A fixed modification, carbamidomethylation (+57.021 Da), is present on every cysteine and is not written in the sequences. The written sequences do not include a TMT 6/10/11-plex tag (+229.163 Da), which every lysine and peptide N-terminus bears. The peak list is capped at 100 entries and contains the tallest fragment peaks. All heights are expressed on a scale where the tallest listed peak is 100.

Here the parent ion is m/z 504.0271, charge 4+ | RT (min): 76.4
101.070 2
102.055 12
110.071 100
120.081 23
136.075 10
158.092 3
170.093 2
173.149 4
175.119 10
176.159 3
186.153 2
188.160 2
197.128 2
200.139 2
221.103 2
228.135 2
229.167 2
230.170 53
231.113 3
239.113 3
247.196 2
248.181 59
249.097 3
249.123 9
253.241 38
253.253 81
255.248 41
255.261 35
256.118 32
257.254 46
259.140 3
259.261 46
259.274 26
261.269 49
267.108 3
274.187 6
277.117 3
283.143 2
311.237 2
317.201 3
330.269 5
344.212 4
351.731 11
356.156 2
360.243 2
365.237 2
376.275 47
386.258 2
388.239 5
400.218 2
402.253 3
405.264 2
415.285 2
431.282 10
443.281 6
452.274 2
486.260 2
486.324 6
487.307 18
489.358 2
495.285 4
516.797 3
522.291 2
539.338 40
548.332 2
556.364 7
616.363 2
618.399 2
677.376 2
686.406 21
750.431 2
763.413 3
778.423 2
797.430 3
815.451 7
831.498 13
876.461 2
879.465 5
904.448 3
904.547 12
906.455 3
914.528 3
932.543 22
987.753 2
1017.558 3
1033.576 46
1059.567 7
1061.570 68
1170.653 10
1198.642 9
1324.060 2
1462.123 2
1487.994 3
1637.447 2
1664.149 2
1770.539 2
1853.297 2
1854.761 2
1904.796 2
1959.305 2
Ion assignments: 110.071 imm. H; 230.170 whole tag; 376.275 y1; 539.338 y2; 120.081 imm. F; 932.543 b4; 686.406 y3; 831.498 b3; 102.055 imm. E; 904.547 a4; 351.731 b2²⁺; 1170.653 a6; 136.075 imm. Y; 1198.642 b6; 815.451 y4; 914.528 b4-H2O; 797.430 y4-H2O; 400.218 b6³⁺; 522.291 b5-H2O²⁺
Candidates, best first:
1. KDETEHEFYK (99%)
Chemical formula: C83[13C]12H144N17[15N]3O27; Calculated monoisotopic mass: 2012.0823 Da; Mass error: -1.5 ppm; Intensity explained: 33%; Protein match: 26S proteasome regulatory subunit 6B (MGAL_10B004106, A0A8B6BZU0); Position in protein: 408-417

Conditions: Organism of origin: Mytilus galloprovincialis. Sample conditions: material: oocytes; multiplexed conditions: seawater control, DMSO 1.5 M, ethylene glycol 1.5 M, each cryoprotectant with flash freezing or monitored slow freezing; fraction: 3. The proteins underwent trypsin digestion. Acquisition instrument: LTQ Orbitrap Elite.